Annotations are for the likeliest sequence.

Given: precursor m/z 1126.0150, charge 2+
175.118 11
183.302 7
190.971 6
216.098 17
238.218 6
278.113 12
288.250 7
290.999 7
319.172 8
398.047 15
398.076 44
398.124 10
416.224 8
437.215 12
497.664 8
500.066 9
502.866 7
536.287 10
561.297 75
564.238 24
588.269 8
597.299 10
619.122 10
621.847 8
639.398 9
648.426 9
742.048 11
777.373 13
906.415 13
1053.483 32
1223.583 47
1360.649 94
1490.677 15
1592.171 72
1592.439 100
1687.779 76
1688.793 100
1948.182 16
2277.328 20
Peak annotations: 175.118 y1; 216.098 b2; 278.113 NY internal; 319.172 y3; 437.215 EHVA internal; 561.297 y5; 564.238 b5; 777.373 y7; 906.415 y8; 1053.483 y9; 1223.583 y11; 1360.649 y12; 1687.779 y15; 1688.793 y15 isotope
Assignment: TNYNAPTEHVAFETDIEGSR (very strong, 99%)
Molecular formula: C96H143N27O36
Calculated mass: 2250.0189 Da
Explained intensity: 55%
Order taken from the database: T1-N2, Y3-A5, P6-E8, V10-A11, T14-D15, I16-E17, G18-S19

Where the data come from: Sample source (organism): Schistosoma mansoni. Sample details: material: esophageal fragment of adult worm; time: adult, 45 days after mouse infection. Cleaved with trypsin. Source instrument: Q Exactive HF.